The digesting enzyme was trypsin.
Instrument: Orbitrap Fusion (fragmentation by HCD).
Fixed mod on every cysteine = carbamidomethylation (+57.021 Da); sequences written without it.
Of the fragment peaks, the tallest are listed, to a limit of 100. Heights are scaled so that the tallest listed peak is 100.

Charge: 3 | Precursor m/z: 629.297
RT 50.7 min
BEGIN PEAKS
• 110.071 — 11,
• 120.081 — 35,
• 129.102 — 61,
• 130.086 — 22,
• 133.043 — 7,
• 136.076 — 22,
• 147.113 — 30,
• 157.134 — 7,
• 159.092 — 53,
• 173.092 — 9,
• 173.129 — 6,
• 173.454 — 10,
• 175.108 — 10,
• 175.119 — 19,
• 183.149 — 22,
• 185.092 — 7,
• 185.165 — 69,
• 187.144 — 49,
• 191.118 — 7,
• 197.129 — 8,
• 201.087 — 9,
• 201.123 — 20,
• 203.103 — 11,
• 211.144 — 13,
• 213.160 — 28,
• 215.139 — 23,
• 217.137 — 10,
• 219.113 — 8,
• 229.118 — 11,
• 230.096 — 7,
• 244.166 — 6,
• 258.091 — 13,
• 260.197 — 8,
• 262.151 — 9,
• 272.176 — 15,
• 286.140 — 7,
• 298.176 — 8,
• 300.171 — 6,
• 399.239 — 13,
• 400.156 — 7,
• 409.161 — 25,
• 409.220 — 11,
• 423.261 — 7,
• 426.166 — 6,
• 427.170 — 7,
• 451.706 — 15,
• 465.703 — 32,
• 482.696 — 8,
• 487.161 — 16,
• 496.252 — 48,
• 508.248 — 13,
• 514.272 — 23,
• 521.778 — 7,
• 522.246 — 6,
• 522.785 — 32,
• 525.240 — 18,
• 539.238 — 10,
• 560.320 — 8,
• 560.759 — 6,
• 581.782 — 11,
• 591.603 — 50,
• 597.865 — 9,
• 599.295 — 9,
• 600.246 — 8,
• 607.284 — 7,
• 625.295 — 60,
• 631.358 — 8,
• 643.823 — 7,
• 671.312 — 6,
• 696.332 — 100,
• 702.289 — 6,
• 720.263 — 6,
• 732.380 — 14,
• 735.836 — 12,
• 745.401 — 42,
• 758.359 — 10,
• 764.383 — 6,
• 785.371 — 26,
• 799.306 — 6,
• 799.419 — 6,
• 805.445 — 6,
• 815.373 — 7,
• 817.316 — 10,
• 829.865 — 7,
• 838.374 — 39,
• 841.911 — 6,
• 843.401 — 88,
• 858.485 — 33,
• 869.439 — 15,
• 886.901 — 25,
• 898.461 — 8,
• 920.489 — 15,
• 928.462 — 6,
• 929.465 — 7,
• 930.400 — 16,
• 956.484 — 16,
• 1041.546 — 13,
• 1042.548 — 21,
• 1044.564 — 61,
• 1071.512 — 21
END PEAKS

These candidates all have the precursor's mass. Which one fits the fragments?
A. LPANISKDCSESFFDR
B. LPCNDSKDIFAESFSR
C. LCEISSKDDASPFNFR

B
Matched b and y fragment ions: 6 for A, 19 for B and 2 for C.

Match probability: 99%
Labelled peaks: 120.081 imm F; 133.043 imm C(cam); 175.119 y(1); 183.149 a(2); 211.144 b(2); 262.151 y(2); 409.220 y(3); 465.703 b(8)^2; 487.161 int PCND; 496.252 y(4); 522.246 b(9)^2; 591.603 y(15)^3; 600.246 b(5); 607.284 y(5)-H2O; 625.295 y(5); 643.823 y(11)^2; 696.332 y(6); 702.289 int PCNDSK; 758.359 y(13)^2; 815.373 b(7); 829.865 y(14)-NH3^2; 838.374 y(14)^2; 843.401 y(7); 886.901 y(15)^2; 930.400 b(8); 956.484 y(8); 1071.512 y(9)
Further peaks fit a co-eluting peptide: LVWLNAHYIK (2+), giving 147.113 y(1); 213.160 b(2); 260.197 y(2); 399.239 b(3); 423.261 y(3); 560.320 y(4); 631.358 y(5); 745.401 y(6); 858.485 y(7); 1044.564 y(8)